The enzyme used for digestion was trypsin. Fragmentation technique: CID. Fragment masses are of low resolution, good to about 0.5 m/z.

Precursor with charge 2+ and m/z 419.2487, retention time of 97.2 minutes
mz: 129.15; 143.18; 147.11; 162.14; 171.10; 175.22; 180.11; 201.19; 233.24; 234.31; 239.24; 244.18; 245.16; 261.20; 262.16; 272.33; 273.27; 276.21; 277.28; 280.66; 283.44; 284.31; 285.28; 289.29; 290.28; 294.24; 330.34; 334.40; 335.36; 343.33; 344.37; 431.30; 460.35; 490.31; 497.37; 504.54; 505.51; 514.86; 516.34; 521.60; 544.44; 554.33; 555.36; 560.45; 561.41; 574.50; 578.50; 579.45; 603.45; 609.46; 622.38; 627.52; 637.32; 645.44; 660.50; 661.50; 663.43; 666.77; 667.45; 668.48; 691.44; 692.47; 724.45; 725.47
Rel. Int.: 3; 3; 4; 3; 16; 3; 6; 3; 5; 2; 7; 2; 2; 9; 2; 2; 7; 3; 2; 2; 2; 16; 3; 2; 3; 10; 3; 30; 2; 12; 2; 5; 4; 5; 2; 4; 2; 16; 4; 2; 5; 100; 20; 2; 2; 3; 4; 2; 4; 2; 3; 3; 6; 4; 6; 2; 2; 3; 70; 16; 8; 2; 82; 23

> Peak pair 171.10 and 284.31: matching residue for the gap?
For a gap of 113.21, the match is leucine or isoleucine (L/I), with residue mass 113.08.

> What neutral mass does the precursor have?
Result 836.483 Da; calc: (m/z − 1.00728) × 2.

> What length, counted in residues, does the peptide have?
It has 7 residues.

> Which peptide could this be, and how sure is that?
LGLFLM(ox)K - secure, 99%

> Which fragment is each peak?
129.15: y1-H2O; 143.18: a2; 147.11: y1; 171.10: b2; 276.21: y2-H2O; 284.31: b3; 294.24: y2; 334.40: y5²⁺; 431.30: b4; 544.44: b5; 554.33: y4; 555.36: y4+i; 663.43: a6; 667.45: y5; 668.48: y5+i; 691.44: b6; 692.47: b6+i; 724.45: y6; 725.47: y6+i

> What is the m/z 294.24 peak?
Assignment for m/z 294.24: y2, i.e. the last 2 residues (MK), charge 1+.

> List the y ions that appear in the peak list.
y1, y2, y4, y5 and y6.

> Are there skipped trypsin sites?
It has none.

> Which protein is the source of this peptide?
Uncharacterized protein (AZI87_08210, A0A161PR22, Bdellovibrio bacteriovorus), residues 92 to 98 (other genes whose proteins hold it: 2).